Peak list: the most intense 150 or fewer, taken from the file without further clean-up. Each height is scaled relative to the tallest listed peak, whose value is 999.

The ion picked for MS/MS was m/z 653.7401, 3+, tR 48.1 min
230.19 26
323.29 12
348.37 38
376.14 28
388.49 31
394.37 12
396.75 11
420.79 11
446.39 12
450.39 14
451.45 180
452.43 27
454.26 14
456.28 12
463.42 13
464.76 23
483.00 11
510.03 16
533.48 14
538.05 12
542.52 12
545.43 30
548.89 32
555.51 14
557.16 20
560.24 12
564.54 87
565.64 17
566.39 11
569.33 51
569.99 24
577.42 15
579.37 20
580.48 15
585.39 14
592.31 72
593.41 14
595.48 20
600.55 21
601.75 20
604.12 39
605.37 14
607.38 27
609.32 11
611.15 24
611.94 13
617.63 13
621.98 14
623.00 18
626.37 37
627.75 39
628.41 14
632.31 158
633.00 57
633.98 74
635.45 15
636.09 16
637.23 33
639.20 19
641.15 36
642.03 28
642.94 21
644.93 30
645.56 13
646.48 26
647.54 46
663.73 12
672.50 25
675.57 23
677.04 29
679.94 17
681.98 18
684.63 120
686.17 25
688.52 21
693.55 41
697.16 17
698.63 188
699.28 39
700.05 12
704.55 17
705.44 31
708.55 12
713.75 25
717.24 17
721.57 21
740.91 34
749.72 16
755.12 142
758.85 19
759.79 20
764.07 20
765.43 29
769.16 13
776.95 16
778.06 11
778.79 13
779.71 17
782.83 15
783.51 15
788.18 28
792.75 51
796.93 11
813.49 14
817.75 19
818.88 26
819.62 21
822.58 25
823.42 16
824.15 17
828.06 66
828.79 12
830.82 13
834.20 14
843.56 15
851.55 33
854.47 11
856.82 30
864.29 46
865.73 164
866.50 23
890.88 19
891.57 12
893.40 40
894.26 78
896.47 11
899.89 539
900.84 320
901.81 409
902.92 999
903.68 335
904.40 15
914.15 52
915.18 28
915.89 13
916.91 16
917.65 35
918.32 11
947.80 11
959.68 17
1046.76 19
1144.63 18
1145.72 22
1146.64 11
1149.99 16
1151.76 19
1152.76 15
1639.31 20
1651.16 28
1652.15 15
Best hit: (tmtpro)-ASELK(tmtpro)EEIK(tmtpro)
Reliability: 99%
Chemical formula: C69[13C]21H154N14[15N]6O26 | Explained intensity: 17% | Cleavages seen: 7 of 8 | Protein: Condensin complex subunit 3 (NCAPG, Q9BPX3) | Organism: Homo sapiens
Identified fragments:
  348.37 a1
  451.45 y1
  452.43 y1 13C
  564.54 y2
  565.64 y2 13C
  592.31 b3
  593.41 b3 13C
  633.98 b6^2
  684.63 y6^2
  693.55 y3
  698.63 b7^2
  705.44 b4
  755.12 b8^2
  792.75 y8^2
  822.58 y4
  823.42 y4 13C

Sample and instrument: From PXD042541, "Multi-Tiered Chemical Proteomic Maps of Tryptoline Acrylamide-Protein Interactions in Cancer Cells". Source species: Homo sapiens. The sample: strain: Ramos; material: cells. enzyme=trypsin. Peptides were fragmented with CID. Expect fragment mass errors of up to 0.5 m/z.